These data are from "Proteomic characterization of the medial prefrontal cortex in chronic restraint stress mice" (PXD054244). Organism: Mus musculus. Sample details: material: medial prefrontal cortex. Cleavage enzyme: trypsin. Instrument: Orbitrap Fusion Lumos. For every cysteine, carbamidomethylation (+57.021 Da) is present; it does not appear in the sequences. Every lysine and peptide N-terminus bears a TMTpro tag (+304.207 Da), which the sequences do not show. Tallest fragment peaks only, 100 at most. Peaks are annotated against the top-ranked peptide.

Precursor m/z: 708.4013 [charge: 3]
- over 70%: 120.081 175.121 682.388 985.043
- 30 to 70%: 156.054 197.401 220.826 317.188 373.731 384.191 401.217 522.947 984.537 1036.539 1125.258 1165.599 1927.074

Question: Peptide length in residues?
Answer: Residues: 15.

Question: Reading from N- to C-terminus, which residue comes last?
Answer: Arginine (R).

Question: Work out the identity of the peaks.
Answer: 175.121 = y1+; 401.217 = y3+; 1165.599 = y9+; 317.188 = b3++; 373.731 = b4++; 682.388 = b9++; 384.191 = y3-NH3+; 120.081 = imm. F

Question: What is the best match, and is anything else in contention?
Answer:
1. RGDLVIEFEVIFPER 99%

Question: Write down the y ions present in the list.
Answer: y1, y3 and y9.

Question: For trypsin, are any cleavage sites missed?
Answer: The chain stayed uncut after R1, which makes 1.

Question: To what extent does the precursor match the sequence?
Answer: The calculated value is m/z 708.3989, and the resulting error is +3.5 ppm.